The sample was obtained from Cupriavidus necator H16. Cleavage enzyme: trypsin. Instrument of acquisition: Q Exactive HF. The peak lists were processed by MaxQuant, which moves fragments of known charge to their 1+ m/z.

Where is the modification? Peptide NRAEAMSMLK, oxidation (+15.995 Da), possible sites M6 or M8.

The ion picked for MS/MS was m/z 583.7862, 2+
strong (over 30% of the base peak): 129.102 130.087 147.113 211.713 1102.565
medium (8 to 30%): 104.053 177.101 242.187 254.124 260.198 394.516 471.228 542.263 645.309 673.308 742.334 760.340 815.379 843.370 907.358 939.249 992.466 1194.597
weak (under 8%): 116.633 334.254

The position is M8, as in NRAEAMSM[+15.9949]LK. M8, not M6, is consistent with b(6)+ at 673.308 and b(7)+ at 760.340.

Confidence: 99%
Peak annotations:
Imm-M: 104.053
y(1)-H2O+: 129.102
y(1)-NH3+: 130.087
y(1)+: 147.113
y(2)-H2O+: 242.187
b(2)-NH3+: 254.124
y(2)+: 260.198
b(4)+: 471.228
b(5)+: 542.263
a(6)+: 645.309
b(6)+: 673.308
b(7)-H2O+: 742.334
b(7)+: 760.340